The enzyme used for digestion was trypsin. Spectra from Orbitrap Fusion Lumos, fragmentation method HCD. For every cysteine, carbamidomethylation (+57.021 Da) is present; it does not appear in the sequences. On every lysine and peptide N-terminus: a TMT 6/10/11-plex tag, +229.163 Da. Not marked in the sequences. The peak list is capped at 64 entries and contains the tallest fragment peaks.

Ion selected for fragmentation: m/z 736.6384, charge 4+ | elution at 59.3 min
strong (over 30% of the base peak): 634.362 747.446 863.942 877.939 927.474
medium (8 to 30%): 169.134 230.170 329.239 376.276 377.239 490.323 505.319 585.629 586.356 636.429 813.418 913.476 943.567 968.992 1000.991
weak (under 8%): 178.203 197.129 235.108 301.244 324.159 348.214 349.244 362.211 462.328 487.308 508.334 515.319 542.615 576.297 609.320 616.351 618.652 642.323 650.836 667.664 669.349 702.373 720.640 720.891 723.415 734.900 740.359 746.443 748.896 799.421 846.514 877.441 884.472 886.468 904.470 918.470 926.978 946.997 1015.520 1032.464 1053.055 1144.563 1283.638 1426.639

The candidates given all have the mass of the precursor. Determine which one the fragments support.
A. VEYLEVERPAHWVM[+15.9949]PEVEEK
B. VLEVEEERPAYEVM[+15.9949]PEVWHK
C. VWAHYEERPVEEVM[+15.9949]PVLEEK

C = VWAHYEERPVEEVM[+15.9949]PVLEEK. Count the b and y ions that match: 5 for A, 2 for B and 23 for C.

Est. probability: 99%
What each peak is: 169.13 -> internal PV-CO | 197.13 -> internal PV | 230.17 -> tag ion | 301.24 -> a1 | 329.24 -> b1 | 362.21 -> b4++ | 376.28 -> y1 | 487.31 -> y2-H2O | 505.32 -> y2 | 515.32 -> b2 | 542.62 -> b11+++ | 585.63 -> b12+++ | 586.36 -> b3 | 616.35 -> y3-H2O | 618.65 -> b13+++ | 634.36 -> y3 | 642.32 -> b8-NH3++ | 650.84 -> b8++ | 667.66 -> b14+++ | 720.64 -> precursor-CH4SO++++ | 720.89 -> precursor-CH4SO++++ iso1 | 723.42 -> b4 | 747.45 -> y4 | 748.90 -> b10++ | 813.42 -> b11++ | 846.51 -> y5 | 877.94 -> b12++ | 918.47 -> b13-H2O++ | 927.47 -> b13++ | 943.57 -> y6 | 1000.99 -> b14++ | 1015.52 -> b6 | 1144.56 -> b7 | 1283.64 -> b8-NH3